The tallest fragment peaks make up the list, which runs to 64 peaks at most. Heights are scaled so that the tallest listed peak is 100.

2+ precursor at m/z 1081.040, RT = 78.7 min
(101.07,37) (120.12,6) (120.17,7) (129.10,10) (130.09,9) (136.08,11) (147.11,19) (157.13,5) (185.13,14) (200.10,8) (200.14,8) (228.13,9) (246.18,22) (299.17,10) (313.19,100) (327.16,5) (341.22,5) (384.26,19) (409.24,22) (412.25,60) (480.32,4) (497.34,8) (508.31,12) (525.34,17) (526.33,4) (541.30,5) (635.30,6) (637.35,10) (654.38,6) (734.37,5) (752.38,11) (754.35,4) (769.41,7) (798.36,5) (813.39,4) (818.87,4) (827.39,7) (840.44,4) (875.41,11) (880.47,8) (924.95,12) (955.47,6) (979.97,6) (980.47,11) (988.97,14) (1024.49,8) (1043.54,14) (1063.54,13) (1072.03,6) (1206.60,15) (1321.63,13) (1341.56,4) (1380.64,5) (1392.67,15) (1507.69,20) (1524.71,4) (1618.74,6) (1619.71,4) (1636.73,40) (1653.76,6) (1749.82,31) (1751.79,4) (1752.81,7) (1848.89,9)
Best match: LAQVIEDADYYKDEVYVK
ID confidence: 99%
PTMs: none; Molecular formula: C99H149N21O33; Intensity explained: 90%; Source protein: Clathrin light chain (AXG93_3661s1410, A0A176VMV7); Protein positions: 186-203; Taxon: Marchantia polymorpha
Peak identities: 313.19 (b3) | 412.25 (b4) | 1636.73 (y13) | 101.07 (imm. Q) | 1749.82 (y14) | 409.24 (y3) | 246.18 (y2) | 1507.69 (y12) | 147.11 (y1) | 384.26 (a4) | 525.34 (b5) | 1392.67 (y11) | 1206.60 (y9) | 1043.54 (y8) | 988.97 (y16²⁺) | 185.13 (b2) | 1321.63 (y10) | 508.31 (y4) | 924.95 (y15²⁺) | 875.41 (y14²⁺) | 752.38 (y6) | 136.08 (imm. Y) | 980.47 (y16-NH3²⁺) | 129.10 (y1-H2O) | 299.17 (AQV internal) | 637.35 (y5) | 228.13 (QV internal) | 1848.89 (y15) | 130.09 (y1-NH3) | 497.34 (a5) | 880.47 (y7) | 1024.49 (y17²⁺) | 200.10 (AQ internal) | 200.14 (QV-CO internal) | 1752.81 (b15) | 827.39 (b14²⁺) | 769.41 (b7) | 955.47 (b9) | 1072.03 (prec-H2O²⁺) | 654.38 (b6) | 979.97 (y16-H2O²⁺) | 1653.76 (b14) | 734.37 (y6-H2O) | 341.22 (QVI internal) | 157.13 (a2) | 754.35 (y12²⁺) | 1524.71 (b13) | 818.87 (y13²⁺) | 840.44 (b8) | 1619.71 (y13-NH3)

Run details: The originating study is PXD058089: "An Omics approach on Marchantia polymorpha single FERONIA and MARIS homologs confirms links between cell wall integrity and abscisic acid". Sample: Marchantia polymorpha. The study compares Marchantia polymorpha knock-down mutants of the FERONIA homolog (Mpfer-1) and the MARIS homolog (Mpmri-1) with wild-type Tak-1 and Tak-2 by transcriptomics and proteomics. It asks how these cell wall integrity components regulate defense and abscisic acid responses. The sample: run type: fraction series; material: thallus with rhizoids; pooled conditions: Tak-1, Tak-2, Mpfer-1, Mpmri-1; extract: strong cation exchange fractionation; fraction: SCX fraction 6. Proteins were digested with trypsin. Acquired on Q Exactive Plus with HCD.